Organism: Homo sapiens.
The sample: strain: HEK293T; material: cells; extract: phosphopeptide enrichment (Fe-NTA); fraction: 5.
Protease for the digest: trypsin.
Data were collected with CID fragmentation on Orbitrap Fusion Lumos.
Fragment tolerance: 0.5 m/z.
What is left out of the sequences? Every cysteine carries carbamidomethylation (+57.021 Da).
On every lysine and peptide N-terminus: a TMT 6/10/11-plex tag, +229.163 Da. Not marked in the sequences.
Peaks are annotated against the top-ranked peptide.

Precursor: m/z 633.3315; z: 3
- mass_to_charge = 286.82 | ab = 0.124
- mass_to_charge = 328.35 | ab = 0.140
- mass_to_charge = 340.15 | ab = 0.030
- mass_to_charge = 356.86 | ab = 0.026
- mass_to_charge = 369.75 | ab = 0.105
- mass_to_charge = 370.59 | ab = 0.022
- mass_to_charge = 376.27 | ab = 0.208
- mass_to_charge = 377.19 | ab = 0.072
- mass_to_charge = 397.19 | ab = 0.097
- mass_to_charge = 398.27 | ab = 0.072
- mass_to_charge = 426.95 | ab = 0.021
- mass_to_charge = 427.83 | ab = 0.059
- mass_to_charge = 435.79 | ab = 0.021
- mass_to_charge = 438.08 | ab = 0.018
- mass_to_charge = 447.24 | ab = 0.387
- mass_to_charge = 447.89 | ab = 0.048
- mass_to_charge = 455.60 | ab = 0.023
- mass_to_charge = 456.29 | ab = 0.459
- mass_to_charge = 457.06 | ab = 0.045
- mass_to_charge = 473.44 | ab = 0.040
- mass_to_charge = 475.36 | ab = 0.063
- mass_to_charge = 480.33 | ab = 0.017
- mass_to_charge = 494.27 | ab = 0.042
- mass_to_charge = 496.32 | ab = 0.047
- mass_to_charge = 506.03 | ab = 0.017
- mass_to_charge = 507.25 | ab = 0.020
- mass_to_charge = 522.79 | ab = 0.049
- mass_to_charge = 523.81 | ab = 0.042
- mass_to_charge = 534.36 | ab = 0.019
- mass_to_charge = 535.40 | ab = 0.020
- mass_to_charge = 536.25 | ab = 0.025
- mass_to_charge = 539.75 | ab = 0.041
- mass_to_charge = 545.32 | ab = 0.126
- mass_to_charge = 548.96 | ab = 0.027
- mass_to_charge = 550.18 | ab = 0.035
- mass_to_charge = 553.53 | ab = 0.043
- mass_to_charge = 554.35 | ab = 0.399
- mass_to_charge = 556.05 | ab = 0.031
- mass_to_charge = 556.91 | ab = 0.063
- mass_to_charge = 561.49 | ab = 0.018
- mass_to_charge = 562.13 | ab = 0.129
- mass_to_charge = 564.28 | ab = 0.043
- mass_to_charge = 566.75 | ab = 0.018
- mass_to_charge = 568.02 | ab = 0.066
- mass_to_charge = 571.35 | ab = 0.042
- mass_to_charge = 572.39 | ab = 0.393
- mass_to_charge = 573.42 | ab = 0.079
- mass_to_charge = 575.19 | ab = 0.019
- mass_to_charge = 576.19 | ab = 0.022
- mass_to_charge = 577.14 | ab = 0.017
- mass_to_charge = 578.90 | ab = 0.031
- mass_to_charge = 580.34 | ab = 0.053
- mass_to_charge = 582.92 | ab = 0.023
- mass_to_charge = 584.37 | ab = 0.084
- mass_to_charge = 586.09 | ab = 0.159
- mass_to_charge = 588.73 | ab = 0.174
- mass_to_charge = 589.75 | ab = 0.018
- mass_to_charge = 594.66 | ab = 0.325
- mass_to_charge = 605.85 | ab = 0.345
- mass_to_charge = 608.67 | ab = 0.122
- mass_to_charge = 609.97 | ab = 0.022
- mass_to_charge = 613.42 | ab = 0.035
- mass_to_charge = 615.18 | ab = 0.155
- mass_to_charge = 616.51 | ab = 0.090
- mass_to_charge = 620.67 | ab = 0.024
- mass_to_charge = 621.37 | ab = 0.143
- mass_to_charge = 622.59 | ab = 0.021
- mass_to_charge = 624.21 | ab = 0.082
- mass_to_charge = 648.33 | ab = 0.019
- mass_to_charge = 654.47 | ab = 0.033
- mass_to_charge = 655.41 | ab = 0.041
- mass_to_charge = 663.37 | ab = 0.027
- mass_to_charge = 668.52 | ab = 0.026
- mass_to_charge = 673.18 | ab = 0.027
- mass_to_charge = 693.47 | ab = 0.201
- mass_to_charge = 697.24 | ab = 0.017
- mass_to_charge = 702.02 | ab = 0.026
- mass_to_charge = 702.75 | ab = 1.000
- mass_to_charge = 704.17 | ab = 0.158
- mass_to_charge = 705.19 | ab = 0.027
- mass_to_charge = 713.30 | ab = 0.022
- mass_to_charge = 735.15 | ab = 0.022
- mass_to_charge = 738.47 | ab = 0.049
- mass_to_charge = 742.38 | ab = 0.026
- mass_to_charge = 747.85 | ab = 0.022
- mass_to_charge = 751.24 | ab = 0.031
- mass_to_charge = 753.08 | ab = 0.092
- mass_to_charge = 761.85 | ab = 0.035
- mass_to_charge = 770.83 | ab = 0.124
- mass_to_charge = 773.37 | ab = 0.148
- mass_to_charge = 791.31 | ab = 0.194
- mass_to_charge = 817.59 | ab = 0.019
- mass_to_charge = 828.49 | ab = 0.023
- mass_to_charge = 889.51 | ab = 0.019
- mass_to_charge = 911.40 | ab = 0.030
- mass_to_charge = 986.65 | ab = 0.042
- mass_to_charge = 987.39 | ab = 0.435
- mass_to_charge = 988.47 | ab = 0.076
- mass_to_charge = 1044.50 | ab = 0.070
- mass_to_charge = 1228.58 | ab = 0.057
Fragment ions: 286.82: y3 2+; 328.35: y4-H3PO4 2+; 376.27: y1; 397.19: b1; 447.24: y6-H2O 2+; 456.29: y6 2+; 475.36: y2; 545.32: y8-H2O 2+; 548.96: y9-H3PO4 2+; 554.35: y8 2+ or y3-H2O; 572.39: y3; 588.73: y9-H2O 2+; 605.85: y10-H3PO4 2+; 615.18: b10-H3PO4 2+; 655.41: y4-H3PO4; 693.47: b5-H3PO4; 702.75: y11 2+; 704.17: b4; 705.19: b4 isotope; 753.08: b12-H2O 2+ or y4; 773.37: b5-H2O; 791.31: b5; 889.51: b7-H3PO4; 911.40: y6; 987.39: b7; 988.47: b7 isotope; 1044.50: b8; 1228.58: b10-H3PO4
Best match: S(+79.97)PPLSPVGTT(+79.97)PVK (moderate, 75%); or SPPLS(+79.97)PVGTT(+79.97)PVK (very weak, 25%)
The fragments leave the site open.
Taxon: Homo sapiens; Precursor neutral mass: 1896.973 Da